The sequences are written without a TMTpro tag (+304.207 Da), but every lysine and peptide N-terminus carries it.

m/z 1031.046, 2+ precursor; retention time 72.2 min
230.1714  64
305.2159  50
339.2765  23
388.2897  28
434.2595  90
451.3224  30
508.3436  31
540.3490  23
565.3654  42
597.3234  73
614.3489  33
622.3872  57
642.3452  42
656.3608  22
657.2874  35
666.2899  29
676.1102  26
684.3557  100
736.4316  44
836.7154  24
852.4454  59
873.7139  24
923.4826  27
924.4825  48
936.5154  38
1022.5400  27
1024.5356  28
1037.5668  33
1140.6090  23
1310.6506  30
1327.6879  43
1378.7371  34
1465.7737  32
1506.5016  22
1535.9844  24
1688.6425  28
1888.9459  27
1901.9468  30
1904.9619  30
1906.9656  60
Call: EYSPAATTAENGGGK
Posterior probability: 99%
PTMs: only the fixed ones
Molecular formula: C76[13C]14H143N19[15N]4O31
Explained intensity: 49%
Organism: Mus musculus
Fragment ions:
684.3557: b3
434.2595: b1
597.3234: b2
852.4454: b5
622.3872: y4
305.2159: intact tag
736.4316: y5
565.3654: y3
936.5154: y7
1037.5668: y8
508.3436: y2
451.3224: y1
1024.5356: b7
1022.5400: p-17^2
923.4826: b6
656.3608: a3

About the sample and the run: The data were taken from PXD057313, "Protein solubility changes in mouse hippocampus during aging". The sample under study is from Mus musculus. Recorded for this sample: run type: fraction series; material: hippocampus; fraction: 34. Peptides were produced with trypsin as the protease. Tandem mass spectra were obtained on Orbitrap Exploris 480 by means of HCD fragmentation.